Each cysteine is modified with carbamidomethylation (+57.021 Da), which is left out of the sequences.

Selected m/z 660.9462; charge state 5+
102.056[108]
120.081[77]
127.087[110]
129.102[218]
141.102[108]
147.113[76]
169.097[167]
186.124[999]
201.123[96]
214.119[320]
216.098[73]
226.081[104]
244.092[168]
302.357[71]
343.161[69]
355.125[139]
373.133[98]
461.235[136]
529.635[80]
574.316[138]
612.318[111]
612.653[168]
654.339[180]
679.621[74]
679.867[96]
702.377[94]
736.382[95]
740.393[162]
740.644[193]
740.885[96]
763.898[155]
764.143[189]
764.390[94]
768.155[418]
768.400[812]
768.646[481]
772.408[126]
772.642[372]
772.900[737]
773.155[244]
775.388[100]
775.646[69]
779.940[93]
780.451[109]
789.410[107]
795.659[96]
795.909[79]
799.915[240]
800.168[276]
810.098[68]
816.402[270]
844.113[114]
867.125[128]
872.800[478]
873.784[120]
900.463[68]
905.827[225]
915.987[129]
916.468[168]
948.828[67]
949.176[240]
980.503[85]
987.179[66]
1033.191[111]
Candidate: NVENEVSTLKDQLEDLKKVSQNSQLANEK
Assignment confidence: 0.99
Other candidates: none
Modifications: none
Share of listed intensity explained: 32%
Cleavages seen: 14 of 28
Organism: Homo sapiens
Annotation:
102.056[108] [imm(E)]
120.081[77] [n/a]
127.087[110] [n/a]
129.102[218] [y(1)-H2O]
141.102[108] [n/a]
147.113[76] [y(1)]
169.097[167] [n/a]
186.124[999] [a(2)]
201.123[96] [n/a]
214.119[320] [b(2)]
216.098[73] [n/a]
226.081[104] [n/a]
244.092[168] [n/a]
302.357[71] [n/a]
343.161[69] [b(3)]
355.125[139] [int. ENE-H2O]
373.133[98] [int. ENE]
461.235[136] [y(4)]
529.635[80] [y(14)³⁺]
574.316[138] [y(5)]
612.318[111] [n/a]
612.653[168] [n/a]
654.339[180] [n/a]
679.621[74] [n/a]
679.867[96] [n/a]
702.377[94] [y(6)]
736.382[95] [n/a]
740.393[162] [n/a]
740.644[193] [n/a]
740.885[96] [n/a]
763.898[155] [n/a]
764.143[189] [n/a]
764.390[94] [n/a]
768.155[418] [n/a]
768.400[812] [n/a]
768.646[481] [n/a]
772.408[126] [y(20)³⁺]
772.642[372] [n/a]
772.900[737] [n/a]
773.155[244] [n/a]
775.388[100] [n/a]
775.646[69] [n/a]
779.940[93] [n/a]
780.451[109] [n/a]
789.410[107] [y(7)]
795.659[96] [n/a]
795.909[79] [n/a]
799.915[240] [n/a]
800.168[276] [n/a]
810.098[68] [y(21)³⁺]
816.402[270] [n/a]
844.113[114] [n/a]
867.125[128] [b(23)³⁺]
872.800[478] [y(23)³⁺]
873.784[120] [n/a]
900.463[68] [n/a]
905.827[225] [y(24)³⁺]
915.987[129] [y(16)²⁺]
916.468[168] [n/a]
948.828[67] [y(25)³⁺]
949.176[240] [n/a]
980.503[85] [n/a]
987.179[66] [n/a]
1033.191[111] [n/a]

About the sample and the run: Sample source (organism): Homo sapiens. The sample: material: cultured breast cancer cells; fraction: 01. Protease used: trypsin. Ion dissociation was performed by HCD.